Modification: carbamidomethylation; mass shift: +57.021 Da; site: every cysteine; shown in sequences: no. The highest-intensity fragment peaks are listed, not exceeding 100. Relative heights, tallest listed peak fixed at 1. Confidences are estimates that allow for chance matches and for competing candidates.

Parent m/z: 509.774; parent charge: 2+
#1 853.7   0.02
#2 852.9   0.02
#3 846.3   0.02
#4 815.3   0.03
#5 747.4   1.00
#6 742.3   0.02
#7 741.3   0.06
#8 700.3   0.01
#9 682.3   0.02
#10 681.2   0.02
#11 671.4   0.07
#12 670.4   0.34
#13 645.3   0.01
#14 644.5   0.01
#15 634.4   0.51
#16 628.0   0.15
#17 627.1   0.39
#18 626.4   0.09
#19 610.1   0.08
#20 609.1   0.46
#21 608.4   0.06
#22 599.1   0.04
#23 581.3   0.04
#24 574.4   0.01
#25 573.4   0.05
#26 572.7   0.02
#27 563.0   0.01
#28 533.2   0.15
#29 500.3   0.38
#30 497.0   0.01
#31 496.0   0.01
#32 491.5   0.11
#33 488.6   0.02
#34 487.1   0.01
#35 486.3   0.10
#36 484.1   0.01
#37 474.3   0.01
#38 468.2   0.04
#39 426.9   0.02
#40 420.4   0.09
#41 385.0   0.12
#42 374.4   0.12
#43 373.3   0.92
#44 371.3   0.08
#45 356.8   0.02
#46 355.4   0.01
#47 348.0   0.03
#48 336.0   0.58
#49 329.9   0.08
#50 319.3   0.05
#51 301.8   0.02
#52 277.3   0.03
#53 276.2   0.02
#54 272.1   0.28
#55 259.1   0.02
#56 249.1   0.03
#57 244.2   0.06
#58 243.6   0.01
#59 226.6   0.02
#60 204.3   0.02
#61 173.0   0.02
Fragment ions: b2 at 173.0, a3 at 244.2, b3 at 272.1, y3 at 319.3, b4 at 385.0, y4 at 420.4, b5-H2O at 468.2, b5 at 486.3, b5 iso1 at 487.1, prec-H2O 2+ at 500.3, y5 at 533.2, b6-H2O at 581.3, y6 at 634.4, y7 at 747.4, b8 at 815.3
Proposed sequence: DGVITITDGK
P(correct): 0.99
Mods: none | Molecular formula: C43H75N11O17 | Theoretical neutral mass: 1017.5342 Da | Share of listed intensity explained: 41% | Cleavages seen: 7 of 9 | Organism: Oryza sativa | Measured neutral mass: 1017.533 Da | Stretches of unproven order: D1-G2, G9-K10

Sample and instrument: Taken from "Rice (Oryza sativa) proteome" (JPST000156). Organism(s): Oryza sativa. Shotgun proteogenomics of undifferentiated cultured rice cells to build a proteome database that maps peptides to the rice genome and finds novel gene features. Tryptic digests were analysed unfractionated or after strong cation exchange or isoelectric focusing fractionation. Proteolytic enzyme: trypsin. Measurements were performed with LTQ Orbitrap as the instrument. MS2 resolution: low (0.5 m/z tolerance).